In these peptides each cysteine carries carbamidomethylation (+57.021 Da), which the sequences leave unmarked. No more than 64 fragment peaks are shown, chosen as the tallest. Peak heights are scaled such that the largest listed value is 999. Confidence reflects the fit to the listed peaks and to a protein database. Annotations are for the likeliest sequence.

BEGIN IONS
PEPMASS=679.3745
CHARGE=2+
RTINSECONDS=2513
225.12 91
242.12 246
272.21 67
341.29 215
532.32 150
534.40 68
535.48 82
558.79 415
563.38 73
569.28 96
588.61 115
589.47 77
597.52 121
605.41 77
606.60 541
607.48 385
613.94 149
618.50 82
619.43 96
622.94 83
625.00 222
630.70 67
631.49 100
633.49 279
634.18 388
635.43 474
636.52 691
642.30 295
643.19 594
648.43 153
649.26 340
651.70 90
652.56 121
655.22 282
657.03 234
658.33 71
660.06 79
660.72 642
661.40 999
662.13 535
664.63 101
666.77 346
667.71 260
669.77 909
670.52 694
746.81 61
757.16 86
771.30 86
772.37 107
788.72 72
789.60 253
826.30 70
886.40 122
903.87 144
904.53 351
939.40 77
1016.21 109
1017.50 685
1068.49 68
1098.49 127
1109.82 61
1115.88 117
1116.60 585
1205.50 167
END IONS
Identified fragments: 532.32 y4, 661.40 y5 +E, 789.60 y6 +Q, 904.53 y7 +D, 1017.50 y8 +L, 1116.60 y9 +V, 558.79 y9²⁺, 622.94 y10²⁺ +Q, 242.12 b2 +LQ, 341.29 b3 +V, 569.28 b5 +LD, 826.30 b7 +QE, 939.40 b8 +L, 1068.49 b9 +E, 1205.50 b10 +H, 272.21 y2-H2O, 772.37 y6-NH3, 886.40 y7-H2O, 225.12 b2-NH3, 670.52 precursor-H2O²⁺
ID: LQVLDQELEHK(+6) (confident)
Precursor error: -0.0 ppm
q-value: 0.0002
Precursor neutral mass: 1356.734 Da

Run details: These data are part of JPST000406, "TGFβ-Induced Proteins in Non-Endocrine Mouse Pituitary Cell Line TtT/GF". Species sampled: Mus musculus. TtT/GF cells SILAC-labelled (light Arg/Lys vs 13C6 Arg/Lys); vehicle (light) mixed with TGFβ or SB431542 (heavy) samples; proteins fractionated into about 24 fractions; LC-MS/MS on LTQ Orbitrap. Conditions of this sample: strain: TtT/GF; material: cultured cells; silac mix: vehicle (light) and SB431542 TGFβ receptor I inhibitor (heavy); fraction: fraction 5. Enzyme: trypsin. The instrument in this experiment was LTQ Orbitrap. Expect fragment mass errors of up to 0.5 m/z.